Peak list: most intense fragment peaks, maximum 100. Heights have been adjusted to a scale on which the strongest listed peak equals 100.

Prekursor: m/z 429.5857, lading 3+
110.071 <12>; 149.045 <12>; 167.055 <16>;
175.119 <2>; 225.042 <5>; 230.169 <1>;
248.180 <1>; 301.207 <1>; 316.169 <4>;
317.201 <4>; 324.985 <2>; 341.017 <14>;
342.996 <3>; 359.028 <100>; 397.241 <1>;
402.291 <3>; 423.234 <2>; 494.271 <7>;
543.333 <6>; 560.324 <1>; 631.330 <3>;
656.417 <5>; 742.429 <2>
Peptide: (+229.16)-EALLHATFR
Probability correct: 99%
Mods: a TMT 6/10/11-plex tag on the N-terminus; Chemical formula: C56[13C]4H96N15[15N]O15; Precursor mass error: +0.6 ppm; Intensity explained: 21%; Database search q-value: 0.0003; From protein: sulfate adenylyltransferase (sat, A0A6P1ZKR7); Protein positions: 283-291
Peak identities:
110.071,imm H
175.119,y1+
230.169,cleaved tag
316.169,y5++
397.241,b5++
423.234,y3+
494.271,y4+
543.333,b3+
631.330,y5+
656.417,b4+

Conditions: This one is from Oceanidesulfovibrio marinus. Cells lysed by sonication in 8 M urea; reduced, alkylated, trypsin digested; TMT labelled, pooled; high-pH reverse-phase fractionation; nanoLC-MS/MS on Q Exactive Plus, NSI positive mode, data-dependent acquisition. Recorded for this sample: run type: fraction series; strain: CS1; material: cells. The peptides result from digestion with trypsin. MS instrument: Q Exactive Plus | fragmentation: HCD.